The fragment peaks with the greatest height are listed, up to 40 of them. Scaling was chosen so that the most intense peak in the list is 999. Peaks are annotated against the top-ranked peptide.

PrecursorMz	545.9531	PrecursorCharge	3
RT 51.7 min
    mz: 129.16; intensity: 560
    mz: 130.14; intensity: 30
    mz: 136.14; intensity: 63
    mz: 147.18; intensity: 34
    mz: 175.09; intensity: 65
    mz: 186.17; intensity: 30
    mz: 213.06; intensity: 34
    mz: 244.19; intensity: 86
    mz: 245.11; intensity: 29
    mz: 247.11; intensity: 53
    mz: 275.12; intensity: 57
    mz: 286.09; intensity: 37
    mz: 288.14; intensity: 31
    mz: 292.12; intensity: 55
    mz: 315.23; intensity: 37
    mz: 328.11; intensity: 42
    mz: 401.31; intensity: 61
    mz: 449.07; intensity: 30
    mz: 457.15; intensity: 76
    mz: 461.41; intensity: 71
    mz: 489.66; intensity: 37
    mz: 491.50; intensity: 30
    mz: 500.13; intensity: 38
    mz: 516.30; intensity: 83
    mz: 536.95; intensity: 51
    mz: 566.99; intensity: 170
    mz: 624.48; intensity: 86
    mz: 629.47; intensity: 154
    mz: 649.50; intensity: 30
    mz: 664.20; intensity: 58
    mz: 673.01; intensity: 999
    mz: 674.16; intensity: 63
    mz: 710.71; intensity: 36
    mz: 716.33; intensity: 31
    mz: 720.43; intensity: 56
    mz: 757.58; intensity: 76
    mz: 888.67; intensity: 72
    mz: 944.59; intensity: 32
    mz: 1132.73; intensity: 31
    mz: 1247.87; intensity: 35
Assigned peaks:
y1: 175.09
y2: 288.14
y3: 401.31
y4: 516.30
y5: 629.47
y5++: 315.23
y6: 757.58
y7: 888.67
y9: 1132.73
y9++: 566.99
y10++: 624.48
y11++: 673.01
y11+++: 449.07
b2: 292.12
b2-NH3: 275.12
Rank 1: YKPDDEMKIDLLR
Posterior probability: 0.99
Also possible: -
Modified residues: none
Monoisotopic mass: 1634.8338 Da
Mass error: +2.2 ppm
Share of listed intensity explained: 55%
Bonds covered: 10 of 12
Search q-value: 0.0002

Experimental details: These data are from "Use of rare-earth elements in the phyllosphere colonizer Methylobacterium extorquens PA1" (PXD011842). Sample species: Methylorubrum extorquens PA1. Sample conditions: strain: PA1; material: bacterial cells. The protease used was trypsin. Instrument used: Orbitrap Fusion. Fragmentation used: HCD. Fragments were measured at unit resolution, so match them within 0.5 m/z.